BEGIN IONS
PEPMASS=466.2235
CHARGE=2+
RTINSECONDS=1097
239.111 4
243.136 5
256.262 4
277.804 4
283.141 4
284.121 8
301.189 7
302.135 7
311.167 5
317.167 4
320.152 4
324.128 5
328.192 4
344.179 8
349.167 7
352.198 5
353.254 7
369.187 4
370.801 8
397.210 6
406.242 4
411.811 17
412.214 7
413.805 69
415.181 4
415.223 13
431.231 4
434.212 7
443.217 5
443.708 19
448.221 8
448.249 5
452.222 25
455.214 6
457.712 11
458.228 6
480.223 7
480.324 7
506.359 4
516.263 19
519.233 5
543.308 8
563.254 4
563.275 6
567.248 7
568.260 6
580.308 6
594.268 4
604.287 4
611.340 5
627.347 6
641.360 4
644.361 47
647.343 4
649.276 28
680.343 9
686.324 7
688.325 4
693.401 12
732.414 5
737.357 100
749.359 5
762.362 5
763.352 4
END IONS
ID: H[Carbamidomethyl]GLDNYR, 0.50; or [Carbamidomethyl]-HGLDNYR, 0.40
Same sequence; the site is what is uncertain.
Protein: Lysozyme C (LYZ, P00698); Residues: 33-39; Precursor neutral mass: 930.432 Da
Fragment assignments for the first candidate: 369.187 y(6)++, 452.222 y(3), 457.712 precursor-NH3++, 480.223 b(4), 567.248 y(4), 594.268 b(5), 680.343 y(5), 737.357 y(6)

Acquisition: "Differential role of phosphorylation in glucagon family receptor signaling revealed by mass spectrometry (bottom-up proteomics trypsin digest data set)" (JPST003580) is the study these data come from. Sample organism: Homo sapiens. Sample details: strain: FreeStyle 293-F; material: cells; treatment: vehicle (DMSO); time: 10 min. Enzyme used for proteolysis: trypsin.